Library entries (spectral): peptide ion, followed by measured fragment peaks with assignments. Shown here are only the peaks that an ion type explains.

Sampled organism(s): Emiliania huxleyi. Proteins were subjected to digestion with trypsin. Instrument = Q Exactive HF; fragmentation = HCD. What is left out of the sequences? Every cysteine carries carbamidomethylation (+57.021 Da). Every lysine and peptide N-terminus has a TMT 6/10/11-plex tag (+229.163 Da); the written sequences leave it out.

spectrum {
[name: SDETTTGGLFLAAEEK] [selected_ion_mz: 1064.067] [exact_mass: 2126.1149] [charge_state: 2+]
 ProductMz   Relative annotation
--------------------------------
    120.08        579 immonium F
    230.17      10000 cleaved tag
    289.21        684         a1
    317.20       1663         b1
    359.25        198     y1-NH3
    376.28       3621         y1
    414.22        220     b2-H2O
    432.23       5288         b2
    487.31        203     y2-H2O
    505.32       1761         y2
    533.28        822         a3
    561.27       1749         b3
    616.35        263     y3-H2O
    634.33        677         a4
    634.36        744         y3
    662.32        817         b4
    705.40       1089         y4
    763.37        161         b5
    776.43        886         y5
    864.41        284         b6
    889.52        303         y6
    903.43        211     b7-H2O
    921.43        215         b7
    978.46       1488         b8
   1036.59        776         y7
   1091.54        741         b9
   1263.71        182        y10
}
ID confidence: high, 99%

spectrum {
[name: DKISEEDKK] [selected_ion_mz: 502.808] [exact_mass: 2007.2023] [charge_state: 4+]
 ProductMz   Relative annotation
--------------------------------
    230.17      10000 cleaved tag
    317.20        114         a1
    345.20       1164         b1
    351.73        636       b2²⁺
    367.27       1820       y2²⁺
    376.28       1621         y1
    408.27        290       b3²⁺
    424.78        116       y3²⁺
    451.79        298       b4²⁺
    489.31        232       y4²⁺
    498.31        116 precursor-H2O⁴⁺
    516.31        278       b5²⁺
    555.35        421       y8³⁺
    580.83        120       b6²⁺
    597.34        126       y6²⁺
    638.35        546       b7²⁺
    653.89        123       y7²⁺
    848.56        311         y3
}
ID confidence: high, 99%